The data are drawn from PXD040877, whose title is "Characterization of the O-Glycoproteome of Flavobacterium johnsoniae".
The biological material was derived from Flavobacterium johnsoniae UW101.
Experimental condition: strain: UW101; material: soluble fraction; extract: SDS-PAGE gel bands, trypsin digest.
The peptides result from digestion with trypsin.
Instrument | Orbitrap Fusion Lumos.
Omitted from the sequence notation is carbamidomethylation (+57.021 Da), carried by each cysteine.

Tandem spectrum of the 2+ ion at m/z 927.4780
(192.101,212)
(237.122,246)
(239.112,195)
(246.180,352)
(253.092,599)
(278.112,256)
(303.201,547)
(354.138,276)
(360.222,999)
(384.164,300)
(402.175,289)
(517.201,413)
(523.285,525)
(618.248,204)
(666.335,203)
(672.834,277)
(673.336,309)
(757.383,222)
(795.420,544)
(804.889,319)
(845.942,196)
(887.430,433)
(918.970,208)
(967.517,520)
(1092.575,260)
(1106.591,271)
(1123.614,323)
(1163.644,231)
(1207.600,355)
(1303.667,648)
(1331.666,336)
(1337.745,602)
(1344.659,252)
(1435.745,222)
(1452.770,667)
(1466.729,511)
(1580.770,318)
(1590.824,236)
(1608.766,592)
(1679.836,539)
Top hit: YTHDTIRPLSFYGGVK
Match confidence: 0.99
PTMs: none | Formula: C86H128N22O24 | Calculated monoisotopic mass: 1852.9472 Da | Error: -3.1 ppm | Share of listed intensity explained: 79% | From protein: Aconitase (Fjoh_1951, A5FII7)
Interpreted peaks:
360.222	y4
1452.770	y13
1303.667	a11
1337.745	y12
253.092	internal-HD
1608.766	b14
303.201	y3
795.420	y14(2+)
523.285	y5
967.517	y9
887.430	b7
517.201	b4
246.180	y2
1331.666	b11
1123.614	y10
804.889	b14(2+)
1580.770	a14
384.164	b3-H2O
402.175	b3
354.138	internal-THD
1106.591	y10-NH3
278.112	internal-YGG
237.122	a2
757.383	y7
1435.745	y13-NH3
918.970	prec-NH3(2+)
618.248	b5
666.335	b11(2+)
845.942	y15(2+)
239.112	internal-TH